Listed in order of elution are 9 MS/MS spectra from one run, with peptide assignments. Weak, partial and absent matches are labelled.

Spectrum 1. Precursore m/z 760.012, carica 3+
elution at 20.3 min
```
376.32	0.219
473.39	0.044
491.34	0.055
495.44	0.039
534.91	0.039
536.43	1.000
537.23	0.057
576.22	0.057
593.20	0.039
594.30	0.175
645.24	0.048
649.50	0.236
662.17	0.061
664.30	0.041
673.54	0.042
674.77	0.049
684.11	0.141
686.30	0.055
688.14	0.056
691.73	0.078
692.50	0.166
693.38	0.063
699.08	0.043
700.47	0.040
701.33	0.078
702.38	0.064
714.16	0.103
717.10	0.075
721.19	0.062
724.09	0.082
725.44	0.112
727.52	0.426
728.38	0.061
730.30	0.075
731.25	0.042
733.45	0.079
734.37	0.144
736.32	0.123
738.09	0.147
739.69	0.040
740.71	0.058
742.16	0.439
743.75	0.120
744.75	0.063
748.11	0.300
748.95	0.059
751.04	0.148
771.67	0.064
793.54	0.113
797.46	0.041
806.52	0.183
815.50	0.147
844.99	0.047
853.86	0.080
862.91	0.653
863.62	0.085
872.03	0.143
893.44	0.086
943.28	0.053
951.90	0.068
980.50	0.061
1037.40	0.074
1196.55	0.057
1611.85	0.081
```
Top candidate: TGTDSNSTESSETSTGSLC(cam)K(tmt)
Probability: 99%
Close rivals: none close
Matched intensity: 47%
Labelled peaks: 536.43 = y2; 862.91 = b18-H2O^2; 649.50 = y3; 376.32 = y1; 806.52 = b17-H2O^2; 815.50 = b17^2; 734.37 = b15-H2O^2; 872.03 = b18^2; 684.11 = b14-H2O^2; 736.32 = a8 or y4; 743.75 = b15^2; 793.54 = y5; 893.44 = b9; 951.90 = b19^2; 980.50 = b10; 1196.55 = b12; 537.23 = y2 isotope; 576.22 = b6; 645.24 = b7-H2O

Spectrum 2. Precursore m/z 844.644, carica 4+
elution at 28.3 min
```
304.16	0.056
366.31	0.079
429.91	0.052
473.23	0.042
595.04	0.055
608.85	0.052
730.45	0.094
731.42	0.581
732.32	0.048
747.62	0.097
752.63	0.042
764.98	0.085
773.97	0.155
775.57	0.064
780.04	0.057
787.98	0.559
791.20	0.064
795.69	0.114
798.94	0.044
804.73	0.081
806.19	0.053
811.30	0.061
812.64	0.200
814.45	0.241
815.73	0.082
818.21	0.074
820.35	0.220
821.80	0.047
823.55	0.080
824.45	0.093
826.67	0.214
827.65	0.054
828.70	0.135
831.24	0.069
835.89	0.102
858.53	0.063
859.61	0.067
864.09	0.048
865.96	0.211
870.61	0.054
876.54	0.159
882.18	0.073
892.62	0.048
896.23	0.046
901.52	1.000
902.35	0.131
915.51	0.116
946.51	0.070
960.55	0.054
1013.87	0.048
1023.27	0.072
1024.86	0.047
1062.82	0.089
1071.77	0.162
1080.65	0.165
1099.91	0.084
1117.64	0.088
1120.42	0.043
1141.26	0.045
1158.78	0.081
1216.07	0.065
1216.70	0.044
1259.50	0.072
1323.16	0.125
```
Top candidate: (tmt)-Q(deam)GNSLGASDGVDNTVRPGDQGSSSQPNSEER
Probability: 65%
Close rivals: (tmt)-QGN(deam)SLGASDGVDNTVRPGDQGSSSQPNSEER, 30%
These differ only in where the modification sits.
Labelled peaks (first sequence): 901.52 = b16^2; 731.42 = y6; 787.98 = y15^2; 814.45 = b15-H2O^2; 865.96 = y16^2; 1080.65 = y20^2; 1071.77 = y20-H2O^2; 773.97 = b14^2; 1323.16 = b25^2; 915.51 = y17^2; 730.45 = b5; 1117.64 = b10; 1099.91 = b20^2; 1158.78 = y22^2; 823.55 = b15^2; 1023.27 = y19^2; 946.51 = y8; 859.61 = y7; 858.53 = b7; 304.16 = y2; 732.32 = y6 isotope; 1216.70 = b11; 1120.42 = y10

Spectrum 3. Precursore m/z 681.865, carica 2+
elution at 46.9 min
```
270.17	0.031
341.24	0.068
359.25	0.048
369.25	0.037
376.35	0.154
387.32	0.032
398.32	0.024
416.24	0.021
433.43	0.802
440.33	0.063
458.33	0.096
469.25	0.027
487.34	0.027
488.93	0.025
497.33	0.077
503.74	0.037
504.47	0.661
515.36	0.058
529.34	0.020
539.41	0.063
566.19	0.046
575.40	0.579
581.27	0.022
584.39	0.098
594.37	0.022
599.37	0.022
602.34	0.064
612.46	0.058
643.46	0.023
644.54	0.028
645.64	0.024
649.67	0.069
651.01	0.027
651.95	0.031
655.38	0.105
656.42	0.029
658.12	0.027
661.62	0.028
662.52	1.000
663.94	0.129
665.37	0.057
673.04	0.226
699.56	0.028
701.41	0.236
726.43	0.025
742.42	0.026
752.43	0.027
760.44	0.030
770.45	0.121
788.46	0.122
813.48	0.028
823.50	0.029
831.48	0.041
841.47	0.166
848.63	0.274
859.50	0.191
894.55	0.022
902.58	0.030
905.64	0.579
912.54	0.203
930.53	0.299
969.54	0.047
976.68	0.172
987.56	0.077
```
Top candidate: VDATAGWSAAGK(tmt)
Probability: 99%
Close rivals: none close
Matched intensity: 82%
Labelled peaks: 662.52 = y5; 433.43 = y2; 504.47 = y3; 575.40 = y4; 905.64 = y7; 930.53 = b10; 848.63 = y6; 701.41 = b7; 673.04 = parent-H2O^2; 912.54 = b10-H2O; 859.50 = b9; 976.68 = y8; 841.47 = b9-H2O; 376.35 = y1; 788.46 = b8; 770.45 = b8-H2O; 458.33 = b5; 987.56 = b11; 497.33 = b6-H2O; 440.33 = b5-H2O; 539.41 = y9^2; 515.36 = b6; 359.25 = a4; 969.54 = b11-H2O; 369.25 = b4-H2O; 387.32 = b4; 902.58 = a10; 760.44 = a8; 644.54 = y5-H2O

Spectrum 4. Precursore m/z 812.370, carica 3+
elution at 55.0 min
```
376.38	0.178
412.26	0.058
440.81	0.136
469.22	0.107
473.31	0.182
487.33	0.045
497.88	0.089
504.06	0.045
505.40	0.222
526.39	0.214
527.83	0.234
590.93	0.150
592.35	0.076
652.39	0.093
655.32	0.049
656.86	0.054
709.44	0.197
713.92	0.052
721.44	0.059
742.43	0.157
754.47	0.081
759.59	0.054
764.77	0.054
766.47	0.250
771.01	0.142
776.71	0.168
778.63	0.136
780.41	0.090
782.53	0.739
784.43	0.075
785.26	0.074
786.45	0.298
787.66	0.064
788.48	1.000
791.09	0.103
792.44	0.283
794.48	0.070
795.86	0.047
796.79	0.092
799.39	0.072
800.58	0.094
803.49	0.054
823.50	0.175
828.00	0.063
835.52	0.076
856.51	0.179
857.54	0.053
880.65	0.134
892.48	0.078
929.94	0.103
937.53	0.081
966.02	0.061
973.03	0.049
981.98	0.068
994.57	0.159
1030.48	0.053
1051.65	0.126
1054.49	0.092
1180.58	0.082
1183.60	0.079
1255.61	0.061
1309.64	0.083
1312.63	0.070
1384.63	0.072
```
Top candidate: unidentified

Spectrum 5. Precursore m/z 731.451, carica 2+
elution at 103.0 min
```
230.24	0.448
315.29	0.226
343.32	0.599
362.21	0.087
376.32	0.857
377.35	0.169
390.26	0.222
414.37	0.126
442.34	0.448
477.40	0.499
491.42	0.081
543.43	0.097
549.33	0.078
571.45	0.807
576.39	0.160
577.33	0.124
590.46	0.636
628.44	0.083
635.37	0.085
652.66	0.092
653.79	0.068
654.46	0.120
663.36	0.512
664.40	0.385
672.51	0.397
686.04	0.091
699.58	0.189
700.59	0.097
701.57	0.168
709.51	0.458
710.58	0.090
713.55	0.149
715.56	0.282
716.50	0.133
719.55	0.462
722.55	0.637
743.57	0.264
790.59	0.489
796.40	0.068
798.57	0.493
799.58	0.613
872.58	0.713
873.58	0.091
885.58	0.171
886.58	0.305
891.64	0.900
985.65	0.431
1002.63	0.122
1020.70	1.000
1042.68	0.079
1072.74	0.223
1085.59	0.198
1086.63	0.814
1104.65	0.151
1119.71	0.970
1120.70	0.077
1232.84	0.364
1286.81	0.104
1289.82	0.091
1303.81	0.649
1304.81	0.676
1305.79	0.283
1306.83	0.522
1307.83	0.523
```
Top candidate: (tmt)-LVQ(deam)TAELTK(tmt)
Probability: 99%
Close rivals: none close
Matched intensity: 57%
Labelled peaks: 1020.70 = y7; 1119.71 = y8; 891.64 = y6; 376.32 = y1; 1086.63 = b8; 571.45 = b3; 872.58 = b6; 722.55 = parent-H2O^2; 590.46 = y3; 343.32 = b1; 477.40 = y2; 790.59 = y5; 719.55 = y4; 442.34 = b2; 985.65 = b7; 672.51 = b4; 715.56 = a5; 743.57 = b5; 315.29 = a1; 377.35 = y1 isotope; 701.57 = y4-H2O; 414.37 = a2; 1002.63 = y7-H2O; 654.46 = b4-H2O; 543.43 = a3; 1120.70 = y8 isotope

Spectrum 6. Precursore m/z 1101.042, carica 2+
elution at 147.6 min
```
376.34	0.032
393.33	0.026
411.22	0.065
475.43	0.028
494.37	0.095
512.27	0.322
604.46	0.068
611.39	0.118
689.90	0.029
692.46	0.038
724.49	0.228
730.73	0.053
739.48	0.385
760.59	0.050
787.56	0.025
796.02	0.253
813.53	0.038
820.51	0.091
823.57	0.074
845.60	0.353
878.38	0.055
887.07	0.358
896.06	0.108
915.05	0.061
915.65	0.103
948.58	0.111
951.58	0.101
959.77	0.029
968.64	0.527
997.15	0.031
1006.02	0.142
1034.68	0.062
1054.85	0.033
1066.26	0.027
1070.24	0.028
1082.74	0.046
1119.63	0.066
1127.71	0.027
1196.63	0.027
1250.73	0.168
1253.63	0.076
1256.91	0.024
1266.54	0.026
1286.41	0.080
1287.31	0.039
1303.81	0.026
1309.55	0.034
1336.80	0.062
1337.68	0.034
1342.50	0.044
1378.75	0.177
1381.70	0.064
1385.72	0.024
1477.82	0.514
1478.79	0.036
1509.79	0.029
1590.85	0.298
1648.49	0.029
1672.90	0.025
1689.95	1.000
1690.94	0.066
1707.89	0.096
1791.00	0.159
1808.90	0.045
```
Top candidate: (tmt)-YTPTQQGNMQVLVTYGGD
Probability: 99%
Close rivals: none close
Matched intensity: 55%
Labelled peaks: 1689.95 = b13; 1477.82 = b11; 512.27 = y5; 1590.85 = b12; 724.49 = y7; 1378.75 = b10; 1250.73 = b9; 1791.00 = b14; 611.39 = y6; 948.58 = b6; 951.58 = y9; 1707.89 = y16; 494.37 = b2; 820.51 = b5; 1253.63 = y12; 823.57 = y8; 1119.63 = b8; 411.22 = y4; 1381.70 = y13; 1082.74 = y10; 1808.90 = y17; 692.46 = b4; 1478.79 = b11 isotope; 1509.79 = y14; 1196.63 = y11; 393.33 = b1; 1672.90 = b13-NH3

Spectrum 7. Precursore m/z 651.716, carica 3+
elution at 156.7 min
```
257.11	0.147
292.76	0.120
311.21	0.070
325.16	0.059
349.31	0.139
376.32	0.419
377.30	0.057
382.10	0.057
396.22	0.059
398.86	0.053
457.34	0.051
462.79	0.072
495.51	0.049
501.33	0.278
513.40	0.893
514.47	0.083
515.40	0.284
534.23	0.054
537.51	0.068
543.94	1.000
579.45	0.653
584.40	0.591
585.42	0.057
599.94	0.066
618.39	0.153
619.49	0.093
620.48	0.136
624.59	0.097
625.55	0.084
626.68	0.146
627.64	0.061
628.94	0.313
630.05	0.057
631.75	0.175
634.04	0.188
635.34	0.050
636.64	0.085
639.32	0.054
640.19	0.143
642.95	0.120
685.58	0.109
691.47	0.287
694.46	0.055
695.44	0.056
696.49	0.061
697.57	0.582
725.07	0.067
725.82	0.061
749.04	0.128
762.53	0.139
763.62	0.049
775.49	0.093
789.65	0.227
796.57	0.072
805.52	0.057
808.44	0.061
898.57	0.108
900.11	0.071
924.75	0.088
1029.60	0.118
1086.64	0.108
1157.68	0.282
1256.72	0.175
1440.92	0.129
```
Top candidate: (tmt)-NLYAAN(-nh3)GIGAVLAHK(tmt)
Probability: 70%
Close rivals: none close
Labelled peaks: 543.94 = b9^2; 513.40 = y2; 579.45 = b10^2; 584.40 = y3; 697.57 = y4; 376.32 = y1; 628.94 = b11^2; 691.47 = b4; 515.40 = b8^2; 1157.68 = b10; 789.65 = b14^2; 631.75 = y11^2; 1256.72 = b11; 349.31 = y4^2; 762.53 = b5; 620.48 = b3; 1440.92 = b13; 749.04 = y13^2; 292.76 = y3^2; 1029.60 = b8; 685.58 = b12^2; 1086.64 = b9; 898.57 = b7-H2O; 924.75 = y7; 514.47 = y2 isotope; 796.57 = y5; 462.79 = y7^2; 537.51 = y14^3; 585.42 = y3 isotope; 377.30 = y1 isotope; 805.52 = y14^2; 398.86 = y5^2; 457.34 = b2; 763.62 = b5 isotope

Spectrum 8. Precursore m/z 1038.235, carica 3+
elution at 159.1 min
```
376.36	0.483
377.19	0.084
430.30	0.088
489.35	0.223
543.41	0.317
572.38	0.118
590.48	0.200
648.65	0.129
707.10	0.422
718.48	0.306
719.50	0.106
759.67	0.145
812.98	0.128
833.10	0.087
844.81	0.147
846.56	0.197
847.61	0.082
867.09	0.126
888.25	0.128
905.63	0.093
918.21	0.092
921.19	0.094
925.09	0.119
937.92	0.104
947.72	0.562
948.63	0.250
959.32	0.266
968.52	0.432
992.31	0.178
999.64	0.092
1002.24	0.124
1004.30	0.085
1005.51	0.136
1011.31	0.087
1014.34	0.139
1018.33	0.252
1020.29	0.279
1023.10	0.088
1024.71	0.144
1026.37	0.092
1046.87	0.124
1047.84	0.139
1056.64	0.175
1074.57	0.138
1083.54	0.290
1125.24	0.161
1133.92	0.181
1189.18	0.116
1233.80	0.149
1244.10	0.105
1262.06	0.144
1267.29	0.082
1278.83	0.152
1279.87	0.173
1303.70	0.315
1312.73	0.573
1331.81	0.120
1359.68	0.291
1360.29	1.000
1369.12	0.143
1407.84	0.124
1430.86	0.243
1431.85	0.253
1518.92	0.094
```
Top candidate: (tmt)-TVIPETSVSSTVSSTQ(deam)TMVTQQTIK(tmt)
Probability: 85%
Close rivals: none close
Matched intensity: 63%
Labelled peaks: 1360.29 = b24-H2O^2; 1312.73 = b23^2; 947.72 = y6; 376.36 = y1; 968.52 = b17^2; 707.10 = b12-H2O^2; 543.41 = b3; 1303.70 = b23-H2O^2; 718.48 = y4; 1083.54 = b19^2; 1431.85 = b12 isotope; 948.63 = y6 isotope; 1430.86 = b12; 489.35 = y2; 590.48 = y3; 846.56 = y5; 1056.64 = b8; 1125.24 = b20-H2O^2; 1278.83 = y9; 759.67 = b13^2; 1074.57 = b19-H2O^2; 1407.84 = y10; 1331.81 = b11; 572.38 = y3-H2O or b9^2; 1189.18 = b21-H2O^2; 719.50 = y4 isotope; 918.21 = b16^2; 430.30 = b2; 833.10 = y13-H2O^2; 377.19 = y1 isotope; 847.61 = y5 isotope

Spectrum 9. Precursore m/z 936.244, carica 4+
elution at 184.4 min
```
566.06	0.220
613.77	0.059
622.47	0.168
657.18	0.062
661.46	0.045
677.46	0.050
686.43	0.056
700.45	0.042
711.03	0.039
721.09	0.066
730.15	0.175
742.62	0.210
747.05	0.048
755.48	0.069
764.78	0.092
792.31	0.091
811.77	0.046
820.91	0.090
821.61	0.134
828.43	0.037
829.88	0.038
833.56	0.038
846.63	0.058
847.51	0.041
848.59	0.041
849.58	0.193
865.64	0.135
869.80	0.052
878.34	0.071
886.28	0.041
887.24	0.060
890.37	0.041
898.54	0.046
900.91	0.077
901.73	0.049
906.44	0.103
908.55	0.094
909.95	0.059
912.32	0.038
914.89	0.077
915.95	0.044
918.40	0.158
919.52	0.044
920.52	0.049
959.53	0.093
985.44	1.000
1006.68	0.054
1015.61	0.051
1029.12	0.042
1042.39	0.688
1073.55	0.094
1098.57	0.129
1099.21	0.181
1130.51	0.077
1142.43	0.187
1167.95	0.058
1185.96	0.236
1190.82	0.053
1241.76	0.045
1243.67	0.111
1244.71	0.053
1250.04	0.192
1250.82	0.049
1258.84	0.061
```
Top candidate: (tmt)-GSSAEGQLNGLQSSLNPAAFVPITSSTDPAHTK(tmt) as its M+1 isotope
Probability: 90%
Close rivals: none close
Matched intensity: 48%
Labelled peaks: 985.44 = y17^2; 1042.39 = y18^2; 1185.96 = y21^2; 742.62 = y12^2; 1250.04 = y22^2; 1142.43 = y20^2; 622.47 = b11^2; 1098.57 = y19^2; 1243.67 = b11; 1073.55 = b9; 959.53 = b8; 1130.51 = b10; 1244.71 = b11 isotope; 661.46 = b5; 828.43 = b7-H2O

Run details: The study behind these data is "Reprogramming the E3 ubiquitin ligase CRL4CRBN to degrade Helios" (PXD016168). This one is from Homo sapiens. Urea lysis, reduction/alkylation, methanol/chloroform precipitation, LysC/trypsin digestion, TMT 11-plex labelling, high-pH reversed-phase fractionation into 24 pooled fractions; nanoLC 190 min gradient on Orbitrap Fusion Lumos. The sample: run type: fraction series; strain: Jurkat; material: cells; health: T-cell acute lymphoblastic leukemia cell line; time: 4 hours; tmt channels: vehicle (DMSO) x3, ALV1 1 µM, ALV2 1 µM; fraction: 21. Digestion protease: trypsin. MS instrument: Orbitrap Fusion Lumos | fragmentation: CID. Expect fragment mass errors of up to 0.5 m/z.